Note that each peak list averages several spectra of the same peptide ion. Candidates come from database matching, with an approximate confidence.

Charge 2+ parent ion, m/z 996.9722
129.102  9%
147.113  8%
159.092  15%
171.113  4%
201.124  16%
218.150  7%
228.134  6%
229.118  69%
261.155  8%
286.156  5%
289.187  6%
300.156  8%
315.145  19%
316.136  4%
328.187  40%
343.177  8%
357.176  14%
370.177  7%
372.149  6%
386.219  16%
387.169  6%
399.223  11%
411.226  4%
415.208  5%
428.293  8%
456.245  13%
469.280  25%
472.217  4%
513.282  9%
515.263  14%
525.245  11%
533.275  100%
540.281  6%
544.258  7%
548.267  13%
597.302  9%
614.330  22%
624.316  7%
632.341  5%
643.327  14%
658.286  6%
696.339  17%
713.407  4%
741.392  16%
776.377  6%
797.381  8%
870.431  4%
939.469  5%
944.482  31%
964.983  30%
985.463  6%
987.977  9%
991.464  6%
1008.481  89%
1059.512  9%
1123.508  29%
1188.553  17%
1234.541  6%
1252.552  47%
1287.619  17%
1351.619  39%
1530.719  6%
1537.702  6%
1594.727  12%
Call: VEVAGWVEDPNTYPM[+15.9949]AAK [confident]
Theoretical neutral mass: 1991.9299 Da
Identified fragments:
129.102 y1-H2O
147.113 y1
159.092 immonium W
171.113 int(VA)
201.124 a2
218.150 y2
228.134 int(VAG)
229.118 b2
286.156 int(WV)
289.187 y3
300.156 int(EVA)
315.145 int(AGW)
316.136 int(PM[+15.9949]A)
328.187 b3
343.177 int(GWV)
357.176 int(EVAG)
387.169 int(PM[+15.9949]AA)
399.223 b4
456.245 b5
469.280 y5-CH4SO
472.217 int(GWVE)
533.275 y5
624.316 b6-H2O
632.341 y6-CH4SO
696.339 y6
713.407 a7
741.392 b7
797.381 y7
870.431 b8
944.482 y9-CH4SO
964.983 p-CH4SO(2+)
985.463 b9
991.464 y9-NH3
1008.481 y9
1059.512 y10-CH4SO
1123.508 y10
1188.553 y11-CH4SO
1234.541 y11-H2O
1252.552 y11
1287.619 y12-CH4SO
1351.619 y12
1530.719 y14-CH4SO
1537.702 y13
1594.727 y14

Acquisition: Sample: Escherichia coli. Dissociation method: HCD.